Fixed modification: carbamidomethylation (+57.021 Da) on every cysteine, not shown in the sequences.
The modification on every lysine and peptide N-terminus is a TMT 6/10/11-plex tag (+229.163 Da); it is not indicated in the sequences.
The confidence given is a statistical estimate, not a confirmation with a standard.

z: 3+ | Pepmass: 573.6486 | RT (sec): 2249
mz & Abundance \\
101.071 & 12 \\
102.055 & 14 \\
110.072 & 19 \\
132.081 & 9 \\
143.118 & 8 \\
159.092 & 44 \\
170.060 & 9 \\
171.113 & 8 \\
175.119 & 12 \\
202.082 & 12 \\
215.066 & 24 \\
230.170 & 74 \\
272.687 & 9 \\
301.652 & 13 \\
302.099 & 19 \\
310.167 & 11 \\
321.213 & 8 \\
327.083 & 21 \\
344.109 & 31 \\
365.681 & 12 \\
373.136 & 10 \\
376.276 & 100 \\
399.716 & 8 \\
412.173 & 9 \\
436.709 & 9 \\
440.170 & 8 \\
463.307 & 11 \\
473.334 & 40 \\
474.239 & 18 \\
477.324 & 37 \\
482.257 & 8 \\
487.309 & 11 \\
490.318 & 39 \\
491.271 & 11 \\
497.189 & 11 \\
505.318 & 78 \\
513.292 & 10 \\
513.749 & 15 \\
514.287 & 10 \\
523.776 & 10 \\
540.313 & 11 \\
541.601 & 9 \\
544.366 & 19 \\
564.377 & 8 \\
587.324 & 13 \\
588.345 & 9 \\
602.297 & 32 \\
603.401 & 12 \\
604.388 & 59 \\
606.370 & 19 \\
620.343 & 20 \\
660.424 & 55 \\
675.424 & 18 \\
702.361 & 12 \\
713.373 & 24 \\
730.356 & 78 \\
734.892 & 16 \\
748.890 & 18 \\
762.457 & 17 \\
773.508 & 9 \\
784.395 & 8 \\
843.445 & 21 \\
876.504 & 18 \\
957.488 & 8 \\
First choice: DEQQINSAVEK
Match probability: 99%
Chemical formula: C67[13C]8H125N17[15N]2O26 | Calculated mass: 1717.9252 Da | Mass error: -0.7 ppm | Explained intensity: 43% | Residues whose order the peaks leave open: D1-E2
Marked peaks:
immonium Q: 101.071
immonium E: 102.055
tag ion: 230.170
y1+: 376.276
b2+: 474.239
y2-H2O+: 487.309
y2+: 505.318
b3+: 602.297
y3+: 604.388
y4+: 675.424
a4+: 702.361
b4+: 730.356
y5+: 762.457
b5+: 843.445
y6+: 876.504
b6+: 957.488

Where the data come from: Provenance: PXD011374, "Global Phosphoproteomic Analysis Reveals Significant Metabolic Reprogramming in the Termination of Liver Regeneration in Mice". Taxon: Mus musculus. Sample details: material: liver; extract: phosphopeptides (IMAC enrichment). The digestion used trypsin. Which instrument and fragmentation? Q Exactive Plus and HCD.